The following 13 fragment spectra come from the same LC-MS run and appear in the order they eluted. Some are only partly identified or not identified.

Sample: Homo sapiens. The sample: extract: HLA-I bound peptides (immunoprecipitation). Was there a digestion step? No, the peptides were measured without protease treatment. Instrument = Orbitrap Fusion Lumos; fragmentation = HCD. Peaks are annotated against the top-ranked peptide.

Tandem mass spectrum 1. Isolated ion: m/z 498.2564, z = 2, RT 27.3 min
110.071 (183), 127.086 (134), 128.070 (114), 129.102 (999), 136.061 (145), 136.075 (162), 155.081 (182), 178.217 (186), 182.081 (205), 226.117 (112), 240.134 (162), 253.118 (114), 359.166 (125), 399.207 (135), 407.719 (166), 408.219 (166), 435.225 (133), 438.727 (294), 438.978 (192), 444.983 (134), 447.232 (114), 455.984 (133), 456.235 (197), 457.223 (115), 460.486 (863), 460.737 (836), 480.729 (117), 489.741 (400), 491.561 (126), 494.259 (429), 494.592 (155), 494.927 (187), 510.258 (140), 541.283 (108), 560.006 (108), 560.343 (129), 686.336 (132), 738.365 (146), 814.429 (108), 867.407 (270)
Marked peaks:
489.741: p-NH3 2+
867.407: y(7)
182.081: y(1)
408.219: b(7) 2+ isotope
407.719: b(7) 2+
136.075: immonium Y
240.134: b(2)-H2O
738.365: y(6)
510.258: y(4)
399.207: b(7)-NH3 2+
253.118: y(2)
814.429: b(7)
Call: KEEVKEAY
Confidence: probable
Lower-ranked matches: n/a
Monoisotopic mass: 994.4971 Da
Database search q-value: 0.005
From protein: Acetyl-CoA acetyltransferase, mitochondrial (ACAT1, P24752)
Position in protein: 83-90
Residues the ladder does not order: E3-V4, K5-E6

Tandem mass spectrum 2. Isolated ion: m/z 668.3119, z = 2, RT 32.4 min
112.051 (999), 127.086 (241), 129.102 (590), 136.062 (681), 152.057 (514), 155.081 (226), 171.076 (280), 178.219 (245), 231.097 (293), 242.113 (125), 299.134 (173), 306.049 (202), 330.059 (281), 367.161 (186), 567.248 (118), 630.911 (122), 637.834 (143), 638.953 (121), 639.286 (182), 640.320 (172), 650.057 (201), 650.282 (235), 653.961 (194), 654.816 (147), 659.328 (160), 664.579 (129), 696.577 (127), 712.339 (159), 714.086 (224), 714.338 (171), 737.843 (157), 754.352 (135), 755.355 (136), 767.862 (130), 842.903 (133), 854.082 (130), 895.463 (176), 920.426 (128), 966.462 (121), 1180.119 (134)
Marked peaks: -
Call: no reliable match

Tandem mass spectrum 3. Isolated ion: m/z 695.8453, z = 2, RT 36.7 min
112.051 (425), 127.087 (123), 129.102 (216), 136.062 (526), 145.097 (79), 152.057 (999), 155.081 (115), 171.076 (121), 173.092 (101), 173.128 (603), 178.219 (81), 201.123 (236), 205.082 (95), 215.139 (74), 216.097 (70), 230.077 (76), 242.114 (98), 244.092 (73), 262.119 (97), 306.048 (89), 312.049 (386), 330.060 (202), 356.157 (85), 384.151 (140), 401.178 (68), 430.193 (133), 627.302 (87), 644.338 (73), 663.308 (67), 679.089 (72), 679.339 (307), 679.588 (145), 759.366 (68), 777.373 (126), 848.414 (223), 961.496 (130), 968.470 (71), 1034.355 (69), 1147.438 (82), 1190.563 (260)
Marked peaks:
173.128: a(2)
1190.563: y(12)
201.123: b(2)
848.414: y(9)
430.193: b(4)
961.496: y(10)
777.373: y(8)
205.082: y(2)
759.366: y(8)-H2O
Call: TVNDIAKANGTTAD
Confidence: probable
Lower-ranked matches: n/a
Monoisotopic mass: 1389.6736 Da
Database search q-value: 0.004
From protein: Immunoglobulin G-binding protein A (spa, P38507)
Position in protein: 422-435
Residues the ladder does not order: T1-V2, N3-D4, K7-T12, A13-D14

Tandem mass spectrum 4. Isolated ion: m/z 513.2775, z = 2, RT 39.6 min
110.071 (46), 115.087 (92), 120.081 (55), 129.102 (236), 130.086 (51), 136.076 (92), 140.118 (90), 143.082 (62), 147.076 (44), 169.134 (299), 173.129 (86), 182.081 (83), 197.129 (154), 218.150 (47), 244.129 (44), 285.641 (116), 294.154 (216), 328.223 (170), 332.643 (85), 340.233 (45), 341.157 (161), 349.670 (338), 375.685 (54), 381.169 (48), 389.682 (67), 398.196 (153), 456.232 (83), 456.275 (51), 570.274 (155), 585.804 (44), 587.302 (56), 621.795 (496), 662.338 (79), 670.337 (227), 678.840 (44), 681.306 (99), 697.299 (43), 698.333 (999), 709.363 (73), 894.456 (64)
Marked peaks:
698.333: b(6)
349.670: b(6) 2+
169.134: internal PV-CO
670.337: a(6)
328.223: y(3)
341.157: b(6)-NH3 2+
570.274: b(5)
197.129: internal PV
398.196: b(7) 2+
285.641: b(5) 2+
681.306: b(6)-NH3
456.232: b(4)
389.682: b(7)-NH3 2+
894.456: b(8)
Call: NRGQNQPVL
Confidence: probable
Lower-ranked matches: n/a
Monoisotopic mass: 1024.5414 Da
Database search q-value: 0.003
From protein: Carbamoyl-phosphate synthase [ammonia], mitochondrial (CPS1, P31327)
Position in protein: 315-323
Residues the ladder does not order: N1-Q4

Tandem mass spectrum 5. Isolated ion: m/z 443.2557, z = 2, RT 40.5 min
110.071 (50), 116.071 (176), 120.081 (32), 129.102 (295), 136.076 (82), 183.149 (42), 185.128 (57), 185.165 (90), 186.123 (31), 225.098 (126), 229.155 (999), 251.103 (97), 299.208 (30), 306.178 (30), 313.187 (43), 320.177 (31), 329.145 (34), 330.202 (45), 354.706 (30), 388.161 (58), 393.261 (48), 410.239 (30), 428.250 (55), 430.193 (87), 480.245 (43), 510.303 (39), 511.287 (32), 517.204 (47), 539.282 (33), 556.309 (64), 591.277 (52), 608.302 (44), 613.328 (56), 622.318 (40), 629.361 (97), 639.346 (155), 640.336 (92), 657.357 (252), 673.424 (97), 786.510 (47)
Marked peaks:
229.155: y(2)
657.357: b(6)
639.346: b(6)-H2O
629.361: a(6)
640.336: b(6)-NH3
430.193: internal AEQT
556.309: b(5)
428.250: b(4)
330.202: y(3)
329.145: internal AEQ
539.282: b(5)-NH3
320.177: b(6)-H2O 2+
299.208: b(3)
410.239: b(4)-H2O
Call: KVAEQTPL
Confidence: likely
Lower-ranked matches: n/a

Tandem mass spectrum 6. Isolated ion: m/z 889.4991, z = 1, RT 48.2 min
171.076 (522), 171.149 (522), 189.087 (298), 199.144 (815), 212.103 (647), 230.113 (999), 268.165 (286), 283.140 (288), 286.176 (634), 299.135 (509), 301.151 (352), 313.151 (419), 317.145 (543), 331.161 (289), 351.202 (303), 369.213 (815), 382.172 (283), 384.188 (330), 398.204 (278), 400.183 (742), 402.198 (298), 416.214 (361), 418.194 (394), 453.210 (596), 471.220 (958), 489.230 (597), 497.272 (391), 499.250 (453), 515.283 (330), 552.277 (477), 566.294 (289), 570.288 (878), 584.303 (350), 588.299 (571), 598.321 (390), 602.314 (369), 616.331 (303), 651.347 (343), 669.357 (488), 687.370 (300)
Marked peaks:
199.144: b(2)
369.213: b(4)-H2O
286.176: b(3)
317.145: internal STQ
171.149: a(2)
299.135: internal STQ-H2O
669.357: b(7)-H2O
313.151: internal TQT-H2O
418.194: internal STQT
497.272: b(5)-H2O
598.321: b(6)-H2O
416.214: internal VSTQ
301.151: internal QTA
515.283: b(5)
616.331: b(6)
687.370: b(7)
402.198: internal TQTA
331.161: internal TQT
283.140: internal QTA-H2O
Call: VVSTQTALA
Confidence: probable
Lower-ranked matches: n/a
Monoisotopic mass: 888.4916 Da
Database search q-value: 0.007
From protein: Albumin (ALB, P02769)
Position in protein: 599-607
Residues the ladder does not order: T4-Q5, L8-A9

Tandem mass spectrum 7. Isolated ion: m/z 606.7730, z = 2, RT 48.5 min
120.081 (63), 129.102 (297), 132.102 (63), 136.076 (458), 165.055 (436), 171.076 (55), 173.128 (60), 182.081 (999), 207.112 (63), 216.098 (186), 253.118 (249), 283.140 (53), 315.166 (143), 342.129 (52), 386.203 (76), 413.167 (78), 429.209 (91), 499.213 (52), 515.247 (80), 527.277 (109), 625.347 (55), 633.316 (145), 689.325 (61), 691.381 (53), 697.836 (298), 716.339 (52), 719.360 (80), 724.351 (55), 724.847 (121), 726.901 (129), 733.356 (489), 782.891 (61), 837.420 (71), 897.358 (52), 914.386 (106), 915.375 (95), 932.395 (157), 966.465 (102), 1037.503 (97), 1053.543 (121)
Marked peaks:
182.081: y(1)
136.076: immonium Y
216.098: b(2)
932.395: b(10)
315.166: b(3)
914.386: b(10)-H2O
915.375: b(10)-NH3
515.247: b(5)
386.203: b(4)
Call: TNVAETSDGGVY
Confidence: probable
Lower-ranked matches: n/a
Monoisotopic mass: 1211.5306 Da
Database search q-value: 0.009
Residues the ladder does not order: T1-N2, T6-G10

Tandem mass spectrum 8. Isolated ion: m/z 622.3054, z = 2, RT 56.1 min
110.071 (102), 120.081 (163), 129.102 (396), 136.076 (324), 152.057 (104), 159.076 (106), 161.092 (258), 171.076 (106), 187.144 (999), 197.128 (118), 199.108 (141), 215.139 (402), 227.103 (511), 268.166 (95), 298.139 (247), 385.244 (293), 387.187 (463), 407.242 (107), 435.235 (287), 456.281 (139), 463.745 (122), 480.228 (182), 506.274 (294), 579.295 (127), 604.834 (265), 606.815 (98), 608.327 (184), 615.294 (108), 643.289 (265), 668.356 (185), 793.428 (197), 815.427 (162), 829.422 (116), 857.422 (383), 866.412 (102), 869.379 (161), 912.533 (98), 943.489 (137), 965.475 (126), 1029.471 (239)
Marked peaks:
187.144: a(2)
387.187: y(4)
215.139: b(2)
857.422: b(7)
136.076: immonium Y
161.092: y(2)
298.139: internal PEA
1029.471: y(9)
793.428: b(7)-CH4SO
480.228: internal KM(ox)GF
120.081: immonium F
965.475: y(9)-CH4SO
197.128: b(2)-H2O
829.422: a(7)
866.412: y(8)
Call: TLYKM(ox)GFPEAA
Confidence: probable
Lower-ranked matches: n/a
Monoisotopic mass: 1242.5955 Da
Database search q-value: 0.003
From protein: Sterol carrier protein 2 (SCP2, P22307)
Position in protein: 401-411
Residues the ladder does not order: T1-L2, K4-F7, P8-E9

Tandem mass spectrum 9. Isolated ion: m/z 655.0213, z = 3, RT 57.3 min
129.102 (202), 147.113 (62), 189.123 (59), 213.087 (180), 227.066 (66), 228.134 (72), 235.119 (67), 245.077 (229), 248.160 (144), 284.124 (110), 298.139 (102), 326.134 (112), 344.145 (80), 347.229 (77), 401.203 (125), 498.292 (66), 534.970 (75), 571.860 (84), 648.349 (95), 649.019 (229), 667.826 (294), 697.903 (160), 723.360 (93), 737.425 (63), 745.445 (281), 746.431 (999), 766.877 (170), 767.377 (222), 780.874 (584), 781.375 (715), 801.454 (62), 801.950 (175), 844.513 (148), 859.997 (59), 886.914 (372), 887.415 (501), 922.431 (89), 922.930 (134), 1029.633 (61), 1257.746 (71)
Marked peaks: -
Call: no confident match

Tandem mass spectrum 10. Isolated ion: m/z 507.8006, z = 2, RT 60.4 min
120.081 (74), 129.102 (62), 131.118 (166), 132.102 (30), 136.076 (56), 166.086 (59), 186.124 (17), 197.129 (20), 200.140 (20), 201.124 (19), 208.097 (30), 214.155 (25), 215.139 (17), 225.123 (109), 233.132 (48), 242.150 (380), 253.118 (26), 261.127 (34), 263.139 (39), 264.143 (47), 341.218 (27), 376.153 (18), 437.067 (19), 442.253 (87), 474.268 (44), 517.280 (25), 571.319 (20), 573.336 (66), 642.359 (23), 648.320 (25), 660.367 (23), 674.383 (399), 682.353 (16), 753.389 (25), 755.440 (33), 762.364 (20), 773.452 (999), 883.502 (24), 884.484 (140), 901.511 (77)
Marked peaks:
773.452: y(7)
674.383: y(6)
242.150: b(2)
884.484: y(8)-NH3
225.123: b(2)-NH3
442.253: b(8) 2+
901.511: y(8)
573.336: y(5)
474.268: y(4)
755.440: y(7)-H2O
132.102: y(1)
341.218: b(3)
214.155: a(2)
883.502: b(8)
201.124: internal VT
Call: LQVTVRDAI
Confidence: confident
Lower-ranked matches: n/a
Monoisotopic mass: 1013.5869 Da
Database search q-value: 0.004
From protein: Pyruvate dehydrogenase E1 component subunit beta, mitochondrial (PDHB, P11177)
Position in protein: 31-39
Residues the ladder does not order: R6-A8

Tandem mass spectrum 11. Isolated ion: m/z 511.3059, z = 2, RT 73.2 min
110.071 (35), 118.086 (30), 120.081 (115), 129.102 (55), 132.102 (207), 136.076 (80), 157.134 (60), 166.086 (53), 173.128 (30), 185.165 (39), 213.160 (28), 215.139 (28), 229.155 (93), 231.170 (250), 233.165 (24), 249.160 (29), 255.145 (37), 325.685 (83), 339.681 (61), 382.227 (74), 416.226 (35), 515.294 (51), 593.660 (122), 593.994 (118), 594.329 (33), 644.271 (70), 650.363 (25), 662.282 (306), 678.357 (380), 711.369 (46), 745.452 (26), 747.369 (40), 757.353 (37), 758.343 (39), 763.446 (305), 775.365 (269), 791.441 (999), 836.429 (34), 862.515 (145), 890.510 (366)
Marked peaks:
791.441: b(7)
678.357: b(6)
890.510: b(8)
763.446: a(7)
231.170: y(2)
132.102: y(1)
862.515: a(8)
136.076: immonium Y
339.681: b(6) 2+
515.294: b(5)
416.226: b(4)
213.160: y(2)-H2O
650.363: a(6)
Call: SATRVYIVL
Confidence: probable
Lower-ranked matches: n/a
Monoisotopic mass: 1020.5968 Da
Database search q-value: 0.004
From protein: Damage-control phosphatase ARMT1 (ARMT1, Q9H993)
Position in protein: 244-252
Residues the ladder does not order: S1-R4

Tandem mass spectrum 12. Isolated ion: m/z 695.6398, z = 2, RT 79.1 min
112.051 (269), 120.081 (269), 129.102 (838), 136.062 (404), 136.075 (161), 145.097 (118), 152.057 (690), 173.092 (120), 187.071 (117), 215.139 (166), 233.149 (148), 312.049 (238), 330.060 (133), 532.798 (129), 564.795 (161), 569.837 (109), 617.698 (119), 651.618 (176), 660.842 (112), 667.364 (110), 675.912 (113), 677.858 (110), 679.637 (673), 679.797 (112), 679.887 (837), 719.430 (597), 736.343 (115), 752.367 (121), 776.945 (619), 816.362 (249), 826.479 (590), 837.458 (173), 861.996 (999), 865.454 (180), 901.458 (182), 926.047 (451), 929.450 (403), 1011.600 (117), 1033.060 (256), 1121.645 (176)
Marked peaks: -
Call: no reliable match

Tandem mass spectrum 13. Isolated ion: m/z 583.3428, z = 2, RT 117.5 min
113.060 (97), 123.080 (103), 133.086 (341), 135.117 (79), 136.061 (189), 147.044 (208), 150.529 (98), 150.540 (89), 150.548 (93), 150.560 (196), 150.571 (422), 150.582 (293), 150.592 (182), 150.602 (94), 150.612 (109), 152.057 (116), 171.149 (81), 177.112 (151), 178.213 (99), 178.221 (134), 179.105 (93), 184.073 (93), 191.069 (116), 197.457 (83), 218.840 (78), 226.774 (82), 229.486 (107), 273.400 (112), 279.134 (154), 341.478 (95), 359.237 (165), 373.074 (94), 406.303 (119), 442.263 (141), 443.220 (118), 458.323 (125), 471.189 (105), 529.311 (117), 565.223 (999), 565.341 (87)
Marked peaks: -
Call: unknown